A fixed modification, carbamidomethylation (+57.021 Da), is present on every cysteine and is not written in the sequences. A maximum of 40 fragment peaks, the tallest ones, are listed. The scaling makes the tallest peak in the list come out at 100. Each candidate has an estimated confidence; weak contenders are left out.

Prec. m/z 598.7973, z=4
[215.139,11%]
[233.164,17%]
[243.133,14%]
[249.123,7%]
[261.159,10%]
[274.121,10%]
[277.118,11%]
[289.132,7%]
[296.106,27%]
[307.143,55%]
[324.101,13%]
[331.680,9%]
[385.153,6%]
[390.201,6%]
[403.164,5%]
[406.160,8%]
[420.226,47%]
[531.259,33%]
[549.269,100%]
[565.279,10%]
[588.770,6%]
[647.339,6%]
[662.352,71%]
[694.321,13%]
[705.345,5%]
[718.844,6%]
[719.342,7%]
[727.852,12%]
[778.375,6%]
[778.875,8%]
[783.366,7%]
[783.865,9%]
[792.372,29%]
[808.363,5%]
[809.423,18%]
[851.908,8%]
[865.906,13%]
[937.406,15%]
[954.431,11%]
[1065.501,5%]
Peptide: CYKLENEKLFEEFLELCK
Reliability: 0.99
Modified residues: only the fixed ones | Formula: C108H166N24O33S2 | Mass error: +4.6 ppm | Protein: Death domain-associated protein 6 (DAXX, Q9UER7) | Measured neutral mass: 2391.160 Da | Order taken from the database: C1-Y2, K3-L4, L9-E11, C17-K18
Peaks accounted for: 549.269 = y4 | 662.352 = y5 | 307.143 = y2 | 420.226 = y3 | 531.259 = y4-H2O | 792.372 = b12 2+ | 296.106 = a2 | 809.423 = y6 | 233.164 = LF-CO internal | 937.406 = b7 | 243.133 = LE internal | 865.906 = b13 2+ | 694.321 = b5 | 324.101 = b2 | 727.852 = b11 2+ | 215.139 = LE-CO internal | 277.118 = FE internal | 261.159 = LF internal | 565.279 = b4 | 274.121 = LC internal | 783.865 = b12-NH3 2+ | 331.680 = y5 2+ | 406.160 = FEE internal | 783.366 = b12-H2O 2+ | 719.342 = b11-NH3 2+ | 249.123 = FE-CO internal | 289.132 = y2-H2O | 390.201 = LFE internal | 718.844 = b11-H2O 2+ | 385.153 = ELC-H2O internal | 1065.501 = b8 | 403.164 = ELC internal | 808.363 = b6

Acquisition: The sample was obtained from Homo sapiens. Sample details: strain: HEK293T; material: cells. Cleaved with trypsin. Spectra were acquired by HCD fragmentation.